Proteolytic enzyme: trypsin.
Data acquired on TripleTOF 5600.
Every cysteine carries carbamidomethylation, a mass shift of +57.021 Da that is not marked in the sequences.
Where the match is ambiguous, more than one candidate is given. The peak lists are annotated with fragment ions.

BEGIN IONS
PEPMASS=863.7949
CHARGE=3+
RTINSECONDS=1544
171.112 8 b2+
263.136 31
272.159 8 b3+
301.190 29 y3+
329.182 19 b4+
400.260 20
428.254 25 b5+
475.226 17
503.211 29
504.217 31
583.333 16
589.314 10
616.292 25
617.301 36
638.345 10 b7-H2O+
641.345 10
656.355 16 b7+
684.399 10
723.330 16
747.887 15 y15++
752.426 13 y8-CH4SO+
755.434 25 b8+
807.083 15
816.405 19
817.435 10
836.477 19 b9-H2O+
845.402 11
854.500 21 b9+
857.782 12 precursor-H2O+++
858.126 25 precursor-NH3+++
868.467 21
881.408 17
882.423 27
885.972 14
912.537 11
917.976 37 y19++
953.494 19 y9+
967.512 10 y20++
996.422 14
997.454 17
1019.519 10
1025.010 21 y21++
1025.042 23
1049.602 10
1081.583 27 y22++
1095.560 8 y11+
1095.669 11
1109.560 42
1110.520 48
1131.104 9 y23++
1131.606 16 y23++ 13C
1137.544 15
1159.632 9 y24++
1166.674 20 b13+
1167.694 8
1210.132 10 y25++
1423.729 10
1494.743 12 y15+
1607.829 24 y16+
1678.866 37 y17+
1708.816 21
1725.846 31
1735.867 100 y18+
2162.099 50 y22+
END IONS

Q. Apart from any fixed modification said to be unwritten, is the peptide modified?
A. Yes, list oxidation on M24.

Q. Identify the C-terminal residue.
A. K, that is, lysine.

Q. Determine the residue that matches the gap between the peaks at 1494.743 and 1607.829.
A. For a gap of 113.086, the match is leucine or isoleucine (L/I), with residue mass 113.084.

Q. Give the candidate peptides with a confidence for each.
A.
  VATGVLDVVGALAEQAAAHPSAIM[Oxidation]PGK - 99%

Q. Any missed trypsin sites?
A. It has none.

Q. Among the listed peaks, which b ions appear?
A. b2, b3, b4, b5, b7, b8, b9 and b13.

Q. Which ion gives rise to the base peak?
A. The m/z 1735.867 peak is y18+, meaning the last 18 residues (GALAEQAAAHPSAIMPGK), charge 1+.

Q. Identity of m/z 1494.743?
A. Peak m/z 1494.743 -> y15+: the last 15 residues (AEQAAAHPSAIMPGK), charge 1+.